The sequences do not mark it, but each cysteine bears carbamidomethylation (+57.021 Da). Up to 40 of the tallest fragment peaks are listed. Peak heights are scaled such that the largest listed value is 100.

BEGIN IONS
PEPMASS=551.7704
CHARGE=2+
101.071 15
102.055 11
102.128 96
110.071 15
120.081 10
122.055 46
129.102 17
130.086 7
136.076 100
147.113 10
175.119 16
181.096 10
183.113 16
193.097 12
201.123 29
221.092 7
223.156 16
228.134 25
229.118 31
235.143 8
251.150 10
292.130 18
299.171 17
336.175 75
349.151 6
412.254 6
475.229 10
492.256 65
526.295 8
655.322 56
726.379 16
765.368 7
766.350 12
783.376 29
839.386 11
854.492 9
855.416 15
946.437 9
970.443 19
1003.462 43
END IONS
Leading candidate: VGYQYPGYR, probability 0.99
Mods: none | Chemical formula: C52H71N13O14 | Calculated monoisotopic mass: 1101.5243 Da | Precursor mass error: +1.7 ppm | Cleavages seen: 7 of 8 | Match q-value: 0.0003 | Observed mass: 1101.526 Da | Cleavage: one end was not made by the enzyme
Fragment annotation: y1 at 175.119; y4 at 492.256; y5 at 655.322; y6 at 783.376; y7 at 946.437; y8 at 1003.462; b7 at 765.368; y4-NH3 at 475.229; y6-NH3 at 766.350; a2 at 129.102; internal GYQ at 349.151; imm(Q) at 101.071; imm(Y) at 136.076

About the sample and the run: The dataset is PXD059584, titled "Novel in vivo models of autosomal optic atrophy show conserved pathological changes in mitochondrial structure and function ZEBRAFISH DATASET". Sample organism: Danio rerio. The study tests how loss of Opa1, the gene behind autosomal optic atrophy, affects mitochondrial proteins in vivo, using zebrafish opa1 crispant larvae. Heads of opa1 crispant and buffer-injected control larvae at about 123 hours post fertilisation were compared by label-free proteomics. Recorded for this sample: material: larval heads. The digesting enzyme was trypsin. Instrument of acquisition: Q Exactive. The peak lists were processed by MaxQuant, which moves fragments of known charge to their 1+ m/z.